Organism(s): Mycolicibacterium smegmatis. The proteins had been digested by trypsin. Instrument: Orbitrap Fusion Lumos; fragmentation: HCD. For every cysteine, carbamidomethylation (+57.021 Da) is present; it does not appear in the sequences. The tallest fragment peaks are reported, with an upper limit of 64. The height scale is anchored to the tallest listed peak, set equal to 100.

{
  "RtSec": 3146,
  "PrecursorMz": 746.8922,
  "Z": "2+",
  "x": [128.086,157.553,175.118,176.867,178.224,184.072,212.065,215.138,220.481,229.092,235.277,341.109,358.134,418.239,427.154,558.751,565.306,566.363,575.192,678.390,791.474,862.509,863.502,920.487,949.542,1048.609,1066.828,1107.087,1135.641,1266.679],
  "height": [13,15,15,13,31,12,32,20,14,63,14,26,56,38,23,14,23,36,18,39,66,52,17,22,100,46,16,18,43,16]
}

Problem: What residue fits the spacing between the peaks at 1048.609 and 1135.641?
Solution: gap=87.032; residue=serine (S); residue mass=87.032

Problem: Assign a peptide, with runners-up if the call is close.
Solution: NNESVSALLFATAR, probability 99%

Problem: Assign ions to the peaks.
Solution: 175.118: y1, 212.065: b2-NH3, 229.092: b2, 341.109: b3-NH3, 358.134: b3, 418.239: y4, 427.154: b4-H2O, 565.306: y5, 678.390: y6, 791.474: y7, 862.509: y8, 949.542: y9, 1048.609: y10, 1135.641: y11